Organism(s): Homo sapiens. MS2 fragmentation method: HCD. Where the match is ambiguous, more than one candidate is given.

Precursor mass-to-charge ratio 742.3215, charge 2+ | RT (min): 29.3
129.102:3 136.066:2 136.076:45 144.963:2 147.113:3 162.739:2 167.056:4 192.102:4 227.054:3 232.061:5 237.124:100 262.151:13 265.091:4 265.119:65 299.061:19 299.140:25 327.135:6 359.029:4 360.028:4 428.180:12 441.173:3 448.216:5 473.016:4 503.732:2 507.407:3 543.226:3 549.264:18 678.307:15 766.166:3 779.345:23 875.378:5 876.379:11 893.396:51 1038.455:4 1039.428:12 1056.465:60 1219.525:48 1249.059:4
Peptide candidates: {"TYYYNTETGESR": 0.99}
PTMs: none; Theoretical neutral mass: 1482.6263 Da; Backbone bonds with an ion: 7 of 11; Protein match: WW domain-binding protein 4 (WBP4, O75554); Neutral mass: 1482.628 Da; Residues the ladder does not order: T1-Y2, N5-T6, G9-E10, S11-R12
What each peak is: Y immonium 136.076 | a2 237.124 | y2 262.151 | b2 265.119 | int. YY-CO 299.140 | int. YY 327.135 | b3 428.180 | y4 448.216 | y5 549.264 | y6 678.307 | y8-H2O 875.378 | y8-NH3 876.379 | y8 893.396 | y9-H2O 1038.455 | y9-NH3 1039.428 | y9 1056.465 | y10 1219.525